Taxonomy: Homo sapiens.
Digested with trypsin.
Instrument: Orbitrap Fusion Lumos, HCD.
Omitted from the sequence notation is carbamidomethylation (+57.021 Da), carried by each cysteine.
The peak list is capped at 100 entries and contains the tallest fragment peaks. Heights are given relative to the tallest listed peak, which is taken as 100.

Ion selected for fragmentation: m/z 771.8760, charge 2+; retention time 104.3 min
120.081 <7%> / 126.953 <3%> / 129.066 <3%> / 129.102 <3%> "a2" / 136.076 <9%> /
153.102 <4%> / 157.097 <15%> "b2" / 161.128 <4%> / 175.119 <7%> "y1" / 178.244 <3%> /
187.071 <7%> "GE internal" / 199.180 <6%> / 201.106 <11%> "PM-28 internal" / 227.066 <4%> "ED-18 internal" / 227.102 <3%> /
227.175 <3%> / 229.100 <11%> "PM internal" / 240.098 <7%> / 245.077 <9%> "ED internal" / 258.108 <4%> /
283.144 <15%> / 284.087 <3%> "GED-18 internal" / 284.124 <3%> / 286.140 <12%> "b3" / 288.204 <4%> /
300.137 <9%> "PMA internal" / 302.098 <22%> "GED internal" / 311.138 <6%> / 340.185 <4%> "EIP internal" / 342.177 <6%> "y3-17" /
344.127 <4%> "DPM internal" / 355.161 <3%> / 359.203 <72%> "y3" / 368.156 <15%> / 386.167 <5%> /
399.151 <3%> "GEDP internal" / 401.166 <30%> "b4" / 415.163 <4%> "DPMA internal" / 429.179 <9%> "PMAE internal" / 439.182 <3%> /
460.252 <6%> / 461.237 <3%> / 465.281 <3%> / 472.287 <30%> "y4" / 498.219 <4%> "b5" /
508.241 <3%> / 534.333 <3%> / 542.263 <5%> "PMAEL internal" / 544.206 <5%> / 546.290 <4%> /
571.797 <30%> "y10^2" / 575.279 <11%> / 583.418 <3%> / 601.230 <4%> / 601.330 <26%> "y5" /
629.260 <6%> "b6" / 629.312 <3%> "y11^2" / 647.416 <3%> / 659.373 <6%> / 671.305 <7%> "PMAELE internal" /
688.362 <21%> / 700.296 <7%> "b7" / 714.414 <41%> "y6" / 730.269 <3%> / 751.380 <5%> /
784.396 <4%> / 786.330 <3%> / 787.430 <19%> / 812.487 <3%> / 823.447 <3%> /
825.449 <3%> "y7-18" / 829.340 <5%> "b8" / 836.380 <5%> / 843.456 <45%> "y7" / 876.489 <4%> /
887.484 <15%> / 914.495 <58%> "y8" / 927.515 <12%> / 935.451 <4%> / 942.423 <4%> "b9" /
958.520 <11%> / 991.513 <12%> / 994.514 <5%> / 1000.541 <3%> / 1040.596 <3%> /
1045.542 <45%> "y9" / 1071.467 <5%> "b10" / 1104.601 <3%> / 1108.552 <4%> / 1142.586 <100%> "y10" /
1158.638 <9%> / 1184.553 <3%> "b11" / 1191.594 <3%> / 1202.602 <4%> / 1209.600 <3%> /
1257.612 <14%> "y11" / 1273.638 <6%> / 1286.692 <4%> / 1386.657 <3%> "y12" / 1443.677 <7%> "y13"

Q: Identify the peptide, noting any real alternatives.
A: VGEDPMAELEIPSR
How sure: 99%
Close rivals: -